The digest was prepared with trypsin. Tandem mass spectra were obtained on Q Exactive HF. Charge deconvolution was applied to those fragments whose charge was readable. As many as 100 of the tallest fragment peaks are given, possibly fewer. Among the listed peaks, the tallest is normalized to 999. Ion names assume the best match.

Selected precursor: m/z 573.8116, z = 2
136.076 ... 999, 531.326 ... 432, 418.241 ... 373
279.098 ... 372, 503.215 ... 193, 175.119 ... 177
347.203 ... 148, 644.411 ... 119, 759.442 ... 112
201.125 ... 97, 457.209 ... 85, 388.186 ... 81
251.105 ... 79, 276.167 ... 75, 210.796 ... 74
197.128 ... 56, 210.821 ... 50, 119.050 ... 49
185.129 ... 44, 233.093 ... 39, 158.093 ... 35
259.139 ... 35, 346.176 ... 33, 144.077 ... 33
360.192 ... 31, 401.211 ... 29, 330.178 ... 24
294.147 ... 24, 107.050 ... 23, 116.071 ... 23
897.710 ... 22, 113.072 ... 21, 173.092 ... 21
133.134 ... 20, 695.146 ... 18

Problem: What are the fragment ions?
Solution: {"y1 +R": 175.119, "y2 +T": 276.167, "y3 +A": 347.203, "y4 +A": 418.241, "y5 +L": 531.326, "y6 +I": 644.411, "y7 +D": 759.442, "b3 +[Gln->pyro-Glu]-QLY": 388.186, "b4 +D": 503.215, "y1-17": 158.093, "y2-17": 259.139, "y3-17": 330.178, "y4-17": 401.211, "a2": 197.128, "a3": 360.192, "int(AT)": 173.092, "int(LA)": 185.129, "int(YD-28)": 251.105, "int(YD)": 279.098, "imm. Y": 136.076}

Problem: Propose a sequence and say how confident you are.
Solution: [Gln->pyro-Glu]-QLYDILAATR - very high